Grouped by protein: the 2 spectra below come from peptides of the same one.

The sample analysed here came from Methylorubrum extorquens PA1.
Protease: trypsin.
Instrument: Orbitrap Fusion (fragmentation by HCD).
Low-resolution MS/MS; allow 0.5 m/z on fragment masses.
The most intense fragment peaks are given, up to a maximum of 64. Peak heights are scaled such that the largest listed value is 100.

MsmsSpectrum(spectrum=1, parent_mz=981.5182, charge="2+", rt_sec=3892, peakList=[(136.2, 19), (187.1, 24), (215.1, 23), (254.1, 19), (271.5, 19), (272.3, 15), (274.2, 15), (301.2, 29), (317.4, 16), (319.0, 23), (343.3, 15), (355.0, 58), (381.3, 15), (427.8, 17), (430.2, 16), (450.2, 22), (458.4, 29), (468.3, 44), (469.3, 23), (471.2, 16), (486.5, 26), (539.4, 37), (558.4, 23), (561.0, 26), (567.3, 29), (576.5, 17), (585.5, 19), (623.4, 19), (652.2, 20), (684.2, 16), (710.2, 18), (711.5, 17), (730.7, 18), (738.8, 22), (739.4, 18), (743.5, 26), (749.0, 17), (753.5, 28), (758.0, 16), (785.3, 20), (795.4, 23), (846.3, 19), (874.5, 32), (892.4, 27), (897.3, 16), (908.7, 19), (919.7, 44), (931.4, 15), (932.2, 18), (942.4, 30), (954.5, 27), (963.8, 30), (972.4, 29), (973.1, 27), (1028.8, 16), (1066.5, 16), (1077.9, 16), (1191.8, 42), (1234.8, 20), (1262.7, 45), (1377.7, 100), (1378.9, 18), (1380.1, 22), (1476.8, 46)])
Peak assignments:
576.5: y5
963.8: y8
1191.8: y10
1262.7: y11
1377.7: y12
1476.8: y13
795.4: y14^2
846.3: y15^2
874.5: y16^2
931.4: y17^2
215.1: b2
272.3: b3
486.5: b5
585.5: b6
468.3: b5-H2O
567.3: b6-H2O
753.5: b8-H2O
187.1: a2
458.4: a5
743.5: a8
1378.9: y12+i
Candidate: TIGTLVDADIEEESTKLK
Probability correct: 99%

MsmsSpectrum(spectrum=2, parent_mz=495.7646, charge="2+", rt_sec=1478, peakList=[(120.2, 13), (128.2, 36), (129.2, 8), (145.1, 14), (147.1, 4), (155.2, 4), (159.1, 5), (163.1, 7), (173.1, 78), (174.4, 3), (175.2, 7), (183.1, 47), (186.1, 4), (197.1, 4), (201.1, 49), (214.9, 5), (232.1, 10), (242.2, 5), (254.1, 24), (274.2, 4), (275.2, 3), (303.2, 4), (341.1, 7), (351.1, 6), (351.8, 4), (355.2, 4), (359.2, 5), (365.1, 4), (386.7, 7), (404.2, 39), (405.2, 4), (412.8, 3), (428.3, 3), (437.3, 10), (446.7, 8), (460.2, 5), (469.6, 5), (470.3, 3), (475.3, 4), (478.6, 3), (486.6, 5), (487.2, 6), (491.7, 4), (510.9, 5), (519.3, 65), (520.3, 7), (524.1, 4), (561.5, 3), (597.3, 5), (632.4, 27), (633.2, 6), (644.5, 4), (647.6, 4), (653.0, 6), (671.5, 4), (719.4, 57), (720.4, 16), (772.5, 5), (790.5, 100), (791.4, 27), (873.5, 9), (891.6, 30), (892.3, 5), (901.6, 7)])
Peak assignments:
175.2: y1
232.1: y2
303.2: y3
404.2: y4
519.3: y5
632.4: y6
719.4: y7
790.5: y8
891.6: y9
446.7: y9^2
201.1: b2
359.2: b4
873.5: y9-H2O
437.3: y9-H2O^2
183.1: b2-H2O
254.1: b3-H2O
341.1: b4-H2O
173.1: a2
405.2: y4+i
520.3: y5+i
633.2: y6+i
720.4: y7+i
791.4: y8+i
Candidate: VTASLDTAGR
Probability correct: 99%

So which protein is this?
Flagellin (TK0001_5657, A0A2N9AY27).

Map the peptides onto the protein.
VTASLDTAGR (279-288), TIGTLVDADIEEESTKLK (540-557).

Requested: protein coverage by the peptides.
Of 585 residues, they cover 28 (5%).